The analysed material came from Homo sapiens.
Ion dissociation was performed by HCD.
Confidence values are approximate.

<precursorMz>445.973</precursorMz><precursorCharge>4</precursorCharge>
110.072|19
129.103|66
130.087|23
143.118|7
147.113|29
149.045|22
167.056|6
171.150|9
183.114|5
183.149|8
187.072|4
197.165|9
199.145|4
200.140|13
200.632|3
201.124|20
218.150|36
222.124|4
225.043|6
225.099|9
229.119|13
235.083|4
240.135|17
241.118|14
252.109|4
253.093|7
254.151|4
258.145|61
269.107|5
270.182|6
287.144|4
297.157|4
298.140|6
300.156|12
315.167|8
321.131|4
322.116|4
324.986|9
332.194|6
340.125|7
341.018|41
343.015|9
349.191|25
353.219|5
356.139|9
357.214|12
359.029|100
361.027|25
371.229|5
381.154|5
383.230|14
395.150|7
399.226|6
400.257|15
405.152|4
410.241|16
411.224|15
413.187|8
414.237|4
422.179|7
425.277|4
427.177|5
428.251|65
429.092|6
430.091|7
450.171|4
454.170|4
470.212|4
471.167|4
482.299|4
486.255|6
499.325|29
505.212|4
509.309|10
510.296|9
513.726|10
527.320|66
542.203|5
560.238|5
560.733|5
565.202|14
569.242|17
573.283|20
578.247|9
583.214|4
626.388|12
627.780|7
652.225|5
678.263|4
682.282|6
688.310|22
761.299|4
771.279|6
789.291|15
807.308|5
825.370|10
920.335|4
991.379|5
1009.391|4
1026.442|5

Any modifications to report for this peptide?
No reportable modification.

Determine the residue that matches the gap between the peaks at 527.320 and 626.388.
The distance between the peaks is 99.068, which fits the residue mass of valine (V), 99.068.

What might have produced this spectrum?
1. KEGIVVESNHDSHMAK (99%)

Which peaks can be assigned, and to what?
| m/z | ion |
|---|---|
| 147.113 | y1 |
| 218.150 | y2 |
| 349.191 | y3 |
| 486.255 | y4 |
| 573.283 | y5 |
| 287.144 | y5^2 |
| 688.310 | y6 |
| 825.370 | y7 |
| 413.187 | y7^2 |
| 470.212 | y8^2 |
| 1026.442 | y9 |
| 513.726 | y9^2 |
| 578.247 | y10^2 |
| 627.780 | y11^2 |
| 258.145 | b2 |
| 315.167 | b3 |
| 428.251 | b4 |
| 527.320 | b5 |
| 626.388 | b6 |
| 129.103 | y1-H2O |
| 130.087 | y1-NH3 |
| 200.140 | y2-H2O |
| 201.124 | y2-NH3 |
| 505.212 | y9-NH3^2 |
| 569.242 | y10-H2O^2 |
| 240.135 | b2-H2O |
| 241.118 | b2-NH3 |
| 297.157 | b3-H2O |
| 298.140 | b3-NH3 |
| 410.241 | b4-H2O |
| 411.224 | b4-NH3 |
| 509.309 | b5-H2O |
| 510.296 | b5-NH3 |
| 400.257 | a4 |
| 499.325 | a5 |
| 171.150 | internal-VV-CO |
| 187.072 | internal-EG |
| 199.145 | internal-VV |
| 225.099 | internal-SH |
| 229.119 | internal-VE |
| 252.109 | internal-NH |
| 253.093 | internal-HD |
| 269.107 | internal-HM |
| 270.182 | internal-GIV |
| 300.156 | internal-EGI |
| 322.116 | internal-HDS-H2O |
| 340.125 | internal-HDS |
| 356.139 | internal-SHM |
| 399.226 | internal-EGIV |
| 427.177 | internal-SHMA |
| 454.170 | internal-SNHD |
| 471.167 | internal-DSHM |
| 110.072 | imm(H) |

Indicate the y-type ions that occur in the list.
y1, y2, y3, y4, y5, y6, y7, y8, y9, y10 and y11.

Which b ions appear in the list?
b2, b3, b4, b5 and b6.